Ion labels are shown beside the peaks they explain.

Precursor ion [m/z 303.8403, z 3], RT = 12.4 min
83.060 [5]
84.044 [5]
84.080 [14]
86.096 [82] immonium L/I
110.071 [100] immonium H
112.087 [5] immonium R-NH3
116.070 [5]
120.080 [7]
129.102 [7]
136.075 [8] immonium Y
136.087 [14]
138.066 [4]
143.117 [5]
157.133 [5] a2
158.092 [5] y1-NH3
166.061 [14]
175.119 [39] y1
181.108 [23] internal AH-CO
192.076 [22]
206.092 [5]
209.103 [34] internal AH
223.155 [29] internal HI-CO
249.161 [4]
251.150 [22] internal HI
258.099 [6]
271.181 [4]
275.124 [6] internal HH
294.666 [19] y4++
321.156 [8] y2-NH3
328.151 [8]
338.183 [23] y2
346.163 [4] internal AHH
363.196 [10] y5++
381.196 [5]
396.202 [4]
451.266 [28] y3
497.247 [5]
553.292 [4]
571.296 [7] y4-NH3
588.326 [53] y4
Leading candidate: LAHHIYR
Conf.: 0.99
Alternatives: n/a
Molecular formula: C42H64N14O9 | Cleavages seen: 5 of 6 | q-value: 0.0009 | Protein: Glutathione s-transferase, n-terminal domain containing protein (TGME49_306030, A0A125YIG5) | Protein's organism: Toxoplasma gondii | Neutral mass: 908.499 Da

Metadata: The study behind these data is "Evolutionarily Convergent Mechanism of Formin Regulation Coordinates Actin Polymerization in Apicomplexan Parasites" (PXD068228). The sample analysed here came from Toxoplasma gondii ME49. The sample: strain: ME49; extract: in-gel tryptic digest. The protease used was trypsin. Measurements were performed with Orbitrap Eclipse as the instrument.